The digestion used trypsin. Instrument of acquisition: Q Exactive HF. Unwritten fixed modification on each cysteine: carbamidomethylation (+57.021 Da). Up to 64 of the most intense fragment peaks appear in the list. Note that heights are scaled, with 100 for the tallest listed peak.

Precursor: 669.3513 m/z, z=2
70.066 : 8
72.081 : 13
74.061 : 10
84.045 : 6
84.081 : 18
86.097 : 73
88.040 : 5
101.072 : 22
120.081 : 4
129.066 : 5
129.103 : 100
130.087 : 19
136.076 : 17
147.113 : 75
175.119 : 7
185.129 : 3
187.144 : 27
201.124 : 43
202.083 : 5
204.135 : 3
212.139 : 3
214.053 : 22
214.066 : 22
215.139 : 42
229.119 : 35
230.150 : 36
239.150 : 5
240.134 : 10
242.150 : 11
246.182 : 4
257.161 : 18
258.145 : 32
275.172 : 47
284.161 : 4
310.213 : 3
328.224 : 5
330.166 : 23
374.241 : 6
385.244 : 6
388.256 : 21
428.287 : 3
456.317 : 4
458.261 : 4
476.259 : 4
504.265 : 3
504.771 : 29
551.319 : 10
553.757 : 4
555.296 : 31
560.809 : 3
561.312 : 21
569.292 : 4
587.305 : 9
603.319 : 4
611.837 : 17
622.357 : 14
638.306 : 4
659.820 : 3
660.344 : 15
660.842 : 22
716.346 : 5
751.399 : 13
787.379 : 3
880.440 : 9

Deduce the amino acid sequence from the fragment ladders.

The precursor ion (m/z 669.3513, charge 2+) has a neutral mass of 1336.688 Da.

With water plus a proton (19.018) as the starting point, the y ladder from the C-terminus reads:
y1 147.113: +128.095 = K
y2 275.172: +128.059 = Q
y3 388.256: +113.084 = L/I
y4 551.319: +163.063 = Y
y5 622.357: +71.038 = A
y6 751.399: +129.042 = E
y7 880.440: +129.041 = E
Last y -> MH+ (whole peptide): 457.26 = a gap that this step does not resolve

The b ions, taken from the N-terminus, build up from a proton (1.007):
b2 229.119: +228.112 = a mass that would fit D + L/I, or E + V, or M + P
b3 330.166: +101.047 = T
b4 458.261: +128.095 = K
b5 587.305: +129.044 = E
b6 716.346: +129.041 = E
b7 787.379: +71.033 = A

That gives (228.112 Da)TKEEAYLQK; these steps do not settle the rest. Leu and Ile weigh the same, so both are written L.

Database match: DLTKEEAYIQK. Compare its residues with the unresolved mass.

228.112 = DL (calculated 228.111)
Whole peptide: calculated 1336.687 Da, measured 1336.688.

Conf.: firm, 99%
Assigned peaks: 74.061 [immonium T] | 84.045 [immonium E-H2O] | 84.081 [immonium K-NH3] | 86.097 [immonium L/I] | 88.040 [a1] | 101.072 [immonium Q] | 129.103 [y1-H2O] | 130.087 [y1-NH3] | 136.076 [immonium Y] | 147.113 [y1] | 187.144 [LT-CO internal] | 201.124 [a2] | 212.139 [TK-H2O internal] | 215.139 [LT internal] | 229.119 [b2] | 230.150 [TK internal] | 242.150 [IQ internal] | 257.161 [y2-H2O] | 258.145 [y2-NH3] | 275.172 [y2] | 330.166 [b3] | 388.256 [y3] | 458.261 [b4] | 504.771 [y8++] | 551.319 [y4] | 555.296 [y9++] | 569.292 [b5-H2O] | 587.305 [b5] | 603.319 [y10-NH3++] | 611.837 [y10++] | 622.357 [y5] | 660.344 [precursor-H2O++] | 660.842 [precursor-NH3++] | 716.346 [b6] | 751.399 [y6] | 787.379 [b7] | 880.440 [y7]